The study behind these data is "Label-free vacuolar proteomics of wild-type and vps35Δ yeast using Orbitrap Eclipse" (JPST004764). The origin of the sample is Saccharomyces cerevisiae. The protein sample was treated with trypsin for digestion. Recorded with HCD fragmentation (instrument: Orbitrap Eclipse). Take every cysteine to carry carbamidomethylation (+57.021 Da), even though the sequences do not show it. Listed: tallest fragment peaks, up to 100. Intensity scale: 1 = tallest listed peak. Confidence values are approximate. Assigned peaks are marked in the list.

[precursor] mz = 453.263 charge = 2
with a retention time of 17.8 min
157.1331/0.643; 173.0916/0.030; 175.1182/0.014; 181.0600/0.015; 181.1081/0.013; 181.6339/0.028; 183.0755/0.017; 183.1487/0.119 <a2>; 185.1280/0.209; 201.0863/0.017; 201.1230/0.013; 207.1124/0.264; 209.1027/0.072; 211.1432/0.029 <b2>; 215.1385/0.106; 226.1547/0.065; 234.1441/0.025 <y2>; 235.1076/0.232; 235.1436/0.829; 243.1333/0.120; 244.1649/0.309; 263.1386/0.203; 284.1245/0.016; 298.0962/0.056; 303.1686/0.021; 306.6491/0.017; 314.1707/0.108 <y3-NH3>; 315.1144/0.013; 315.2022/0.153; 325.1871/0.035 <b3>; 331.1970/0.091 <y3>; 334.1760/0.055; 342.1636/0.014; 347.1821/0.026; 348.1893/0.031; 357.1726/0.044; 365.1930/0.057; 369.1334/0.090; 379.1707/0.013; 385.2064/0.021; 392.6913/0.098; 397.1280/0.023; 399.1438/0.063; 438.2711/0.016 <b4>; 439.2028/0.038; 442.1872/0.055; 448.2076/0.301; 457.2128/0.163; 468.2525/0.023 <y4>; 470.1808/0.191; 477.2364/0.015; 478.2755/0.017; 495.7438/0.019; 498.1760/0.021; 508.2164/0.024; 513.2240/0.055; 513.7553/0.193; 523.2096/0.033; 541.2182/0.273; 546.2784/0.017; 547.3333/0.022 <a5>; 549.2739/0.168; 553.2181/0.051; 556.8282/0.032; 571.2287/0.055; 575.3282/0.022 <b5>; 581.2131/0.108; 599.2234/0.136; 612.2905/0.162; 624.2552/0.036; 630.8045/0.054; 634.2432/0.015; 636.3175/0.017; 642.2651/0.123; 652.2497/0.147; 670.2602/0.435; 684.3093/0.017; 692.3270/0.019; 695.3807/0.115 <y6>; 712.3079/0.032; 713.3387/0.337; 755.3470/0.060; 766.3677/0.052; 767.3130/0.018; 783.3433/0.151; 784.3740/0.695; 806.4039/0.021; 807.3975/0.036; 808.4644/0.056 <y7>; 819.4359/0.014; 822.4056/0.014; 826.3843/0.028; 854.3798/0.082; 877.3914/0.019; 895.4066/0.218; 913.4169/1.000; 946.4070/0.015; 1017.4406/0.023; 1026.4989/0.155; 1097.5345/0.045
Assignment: PINLHPSK
Assignment confidence: moderate
Observed mass: 904.511 Da